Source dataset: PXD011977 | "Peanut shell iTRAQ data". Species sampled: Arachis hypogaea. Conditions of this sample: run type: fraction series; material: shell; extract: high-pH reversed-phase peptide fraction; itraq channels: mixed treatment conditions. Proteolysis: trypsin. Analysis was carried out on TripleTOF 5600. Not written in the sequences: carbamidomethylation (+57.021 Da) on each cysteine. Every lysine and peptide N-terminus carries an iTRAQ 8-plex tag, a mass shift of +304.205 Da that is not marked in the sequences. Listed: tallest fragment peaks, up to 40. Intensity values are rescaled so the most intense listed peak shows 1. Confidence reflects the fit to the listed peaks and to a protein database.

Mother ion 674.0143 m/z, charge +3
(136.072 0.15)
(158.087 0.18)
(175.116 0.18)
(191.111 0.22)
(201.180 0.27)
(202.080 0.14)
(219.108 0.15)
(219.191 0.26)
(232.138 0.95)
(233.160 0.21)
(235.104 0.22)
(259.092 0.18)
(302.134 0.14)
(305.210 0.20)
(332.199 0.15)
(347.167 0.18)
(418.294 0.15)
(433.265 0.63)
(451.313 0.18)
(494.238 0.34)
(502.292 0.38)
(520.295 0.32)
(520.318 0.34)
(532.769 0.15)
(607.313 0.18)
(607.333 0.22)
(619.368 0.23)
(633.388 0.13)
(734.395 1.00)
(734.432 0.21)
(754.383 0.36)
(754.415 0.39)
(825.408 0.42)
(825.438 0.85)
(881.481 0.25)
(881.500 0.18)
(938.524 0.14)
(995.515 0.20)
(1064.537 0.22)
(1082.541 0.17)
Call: QSVDFNSIAFLFDGR
Estimated probability: 99%
Alternative assignments: none close
Modified residues: only the fixed ones; Share of listed intensity explained: 62%; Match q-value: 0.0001; Source protein: cellulase (Ahy_A07g031246, A0A445C3B0); Organism: Arachis hypogaea; Precursor neutral mass: 2019.021 Da
Ions assigned:
- 175.12: y(1)
- 232.14: y(2)
- 347.17: y(3)
- 494.24: y(4)
- 607.31: y(5)
- 754.38: y(6)
- 825.44: y(7)
- 938.52: y(8)
- 433.27: b(1)
- 520.30: b(2)
- 619.37: b(3)
- 734.40: b(4)
- 881.48: b(5)
- 995.52: b(6)
- 1082.54: b(7)
- 502.29: b(2)-H2O
- 1064.54: b(7)-H2O
- 202.08: int. NS
- 302.13: int. SVD
- 305.21: intact tag